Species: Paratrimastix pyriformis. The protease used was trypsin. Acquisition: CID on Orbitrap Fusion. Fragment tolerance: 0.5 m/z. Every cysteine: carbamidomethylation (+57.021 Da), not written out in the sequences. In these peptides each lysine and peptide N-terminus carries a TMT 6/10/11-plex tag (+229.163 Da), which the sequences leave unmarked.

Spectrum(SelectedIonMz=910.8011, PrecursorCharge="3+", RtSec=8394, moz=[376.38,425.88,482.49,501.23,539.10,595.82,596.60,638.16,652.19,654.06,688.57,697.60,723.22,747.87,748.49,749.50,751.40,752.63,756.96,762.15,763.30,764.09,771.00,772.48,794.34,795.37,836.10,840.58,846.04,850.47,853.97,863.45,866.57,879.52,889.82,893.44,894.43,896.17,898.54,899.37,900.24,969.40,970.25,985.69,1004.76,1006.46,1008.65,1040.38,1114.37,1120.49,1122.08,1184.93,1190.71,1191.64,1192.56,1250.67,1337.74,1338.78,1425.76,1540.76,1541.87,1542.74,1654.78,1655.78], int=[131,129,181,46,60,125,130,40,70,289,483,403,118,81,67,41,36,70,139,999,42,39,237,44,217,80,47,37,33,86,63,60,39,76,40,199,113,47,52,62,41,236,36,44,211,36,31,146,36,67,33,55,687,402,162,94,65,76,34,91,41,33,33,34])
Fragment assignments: y5 652.19 | y6 +A 723.22 | y7 +A 794.34 | y8 +V 893.44 | y9 +I 1006.46 | y11 +PS 1190.71 | y11^2 595.82 | y12 +F 1337.74 | y15 +DDS 1654.78 | b3 +EAA 501.23 | b5 +HL 751.40 | b5^2 376.38 | b6 +V 850.47 | b6^2 425.88 | b7^2 +L 482.49 | b9^2 +LD 596.60 | b10^2 +D 654.06 | b11^2 +S 697.60 | b12 +F 1540.76 | b12^2 771.00 | b14^2 +PS 863.45 | b16^2 +IV 969.40 | b17^2 +A 1004.76 | b18^2 +A 1040.38 | b11-H2O^2 688.57 | b14-H2O^2 853.97 | y7 iso1 795.37 | y8 iso1 894.43 | b12 iso1 1541.87 | y15 iso1 1655.78
Hits: {"EAAHLVLLDDSFPSIVAACEMGR": "very high, 99%"}
Theoretical neutral mass: 2729.3720 Da; Mass error: +3.5 ppm; Matched intensity: 60%; Bond coverage: 14 of 22; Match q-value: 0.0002; Protein match: Ion-transporting P-type ATPase (PAPYR_4955, A0ABQ8ULM8); Neutral mass: 2729.381 Da